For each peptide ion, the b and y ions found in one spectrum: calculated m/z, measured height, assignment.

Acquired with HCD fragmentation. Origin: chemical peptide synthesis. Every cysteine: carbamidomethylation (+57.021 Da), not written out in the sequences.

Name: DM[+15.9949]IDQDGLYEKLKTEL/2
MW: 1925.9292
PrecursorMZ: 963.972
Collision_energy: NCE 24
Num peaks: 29
261.145 32 y2
263.070 846 b2
362.192 172 y3
376.154 290 b3
490.287 470 y4
491.181 350 b4
603.371 229 y5
619.239 129 b5
718.885 135 y12^2+
731.466 319 y6
734.266 312 b6
776.399 200 y13^2+
783.379 256 b13^2+
791.288 56 b7
832.941 274 y14^2+
833.903 588 b14^2+
860.509 214 y7
898.425 999 b15^2+
904.372 186 b8
906.458 387 y15^2+
1023.572 356 y8
1067.435 100 b9
1136.656 40 y9
1193.678 396 y10
1196.478 98 b10
1308.705 102 y11
1324.573 31 b11
1436.763 53 y12
1437.657 115 b12

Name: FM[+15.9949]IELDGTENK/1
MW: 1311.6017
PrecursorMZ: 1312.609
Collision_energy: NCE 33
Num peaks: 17
147.113 24 y1
261.156 188 y2
295.111 370 b2
390.198 76 y3
408.195 177 b3
491.246 143 y4
537.238 267 b4
548.267 999 y5
650.322 50 b5
663.294 512 y6
765.349 55 b6
776.378 423 y7
822.370 15 b7
905.421 238 y8
923.418 20 b8
1018.505 177 y9
1052.460 24 b9

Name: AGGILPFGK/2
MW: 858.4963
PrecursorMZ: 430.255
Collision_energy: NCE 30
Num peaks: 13
129.066 230 b2
147.113 135 y1
186.087 129 b3
204.134 139 y2
281.173 34 y5^2+
299.171 206 b4
337.715 21 y6^2+
351.203 107 y3
448.255 999 y4
561.340 700 y5
674.424 73 y6
731.445 310 y7
788.466 330 y8